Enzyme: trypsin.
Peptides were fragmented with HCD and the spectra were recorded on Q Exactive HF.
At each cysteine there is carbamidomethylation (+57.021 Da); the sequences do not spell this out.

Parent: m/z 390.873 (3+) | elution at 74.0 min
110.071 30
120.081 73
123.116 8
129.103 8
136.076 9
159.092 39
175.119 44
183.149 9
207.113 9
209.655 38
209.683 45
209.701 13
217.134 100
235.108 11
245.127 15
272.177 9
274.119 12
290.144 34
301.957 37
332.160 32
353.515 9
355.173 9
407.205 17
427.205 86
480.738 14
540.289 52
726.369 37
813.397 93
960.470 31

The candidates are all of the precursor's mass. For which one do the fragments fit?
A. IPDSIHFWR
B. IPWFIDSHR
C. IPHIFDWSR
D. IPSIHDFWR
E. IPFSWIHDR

Result: E, IPFSWIHDR.

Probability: 99%
Peaks accounted for: 175.119 is y1, 290.144 is y2, 427.205 is y3, 540.289 is y4, 726.369 is y5, 813.397 is y6, 407.205 is y6^2+, 960.470 is y7, 480.738 is y7^2+, 355.173 is y5-17^2+, 183.149 is a2, 207.113 is int. FS-28, 217.134 is int. PF-28, 235.108 is int. FS, 245.127 is int. PF, 274.119 is int. SW, 332.160 is int. PFS, 110.071 is Imm-H, 120.081 is Imm-F, 159.092 is Imm-W